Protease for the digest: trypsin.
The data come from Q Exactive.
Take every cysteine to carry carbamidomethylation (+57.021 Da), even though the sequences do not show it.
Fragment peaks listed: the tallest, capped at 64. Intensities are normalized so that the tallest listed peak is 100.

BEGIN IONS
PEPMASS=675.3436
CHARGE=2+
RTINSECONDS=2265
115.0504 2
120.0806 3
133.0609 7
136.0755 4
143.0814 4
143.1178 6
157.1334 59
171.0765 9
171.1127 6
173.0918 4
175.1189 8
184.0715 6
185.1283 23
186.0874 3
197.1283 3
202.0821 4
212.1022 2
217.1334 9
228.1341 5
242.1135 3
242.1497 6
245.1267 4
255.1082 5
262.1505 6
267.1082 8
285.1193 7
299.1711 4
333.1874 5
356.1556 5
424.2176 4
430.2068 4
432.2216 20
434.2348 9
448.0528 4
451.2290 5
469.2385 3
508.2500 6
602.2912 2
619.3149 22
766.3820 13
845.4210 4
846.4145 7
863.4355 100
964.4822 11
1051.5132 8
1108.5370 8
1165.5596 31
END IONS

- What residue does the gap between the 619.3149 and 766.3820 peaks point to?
  Gap of 147.0671 observed, consistent with residue mass 147.0684 for phenylalanine (F).

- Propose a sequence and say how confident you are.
  * ALGGSTPFGQTASR, very strong

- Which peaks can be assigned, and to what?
    115.0504 int GG
  120.0806 F immonium
  143.1178 int LG-CO
  157.1334 a2
  171.1127 int LG
  173.0918 int TA
  175.1189 y1
  184.0715 int GGS-H2O
  185.1283 b2
  186.0874 int GQ
  202.0821 int GGS
  228.1341 int LGG
  242.1497 b3
  245.1267 y2-NH3
  262.1505 y2
  299.1711 b4
  333.1874 y3
  430.2068 int PFGQ
  432.2216 y8++
  434.2348 y4
  469.2385 b6-H2O
  602.2912 y6-NH3
  619.3149 y6
  766.3820 y7
  845.4210 y8-H2O
  846.4145 y8-NH3
  863.4355 y8
  964.4822 y9
  1051.5132 y10
  1108.5370 y11
  1165.5596 y12

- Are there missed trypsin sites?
  No site was missed.

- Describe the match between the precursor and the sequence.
  With a calculated m/z of 675.3440, the error comes to -0.7 ppm.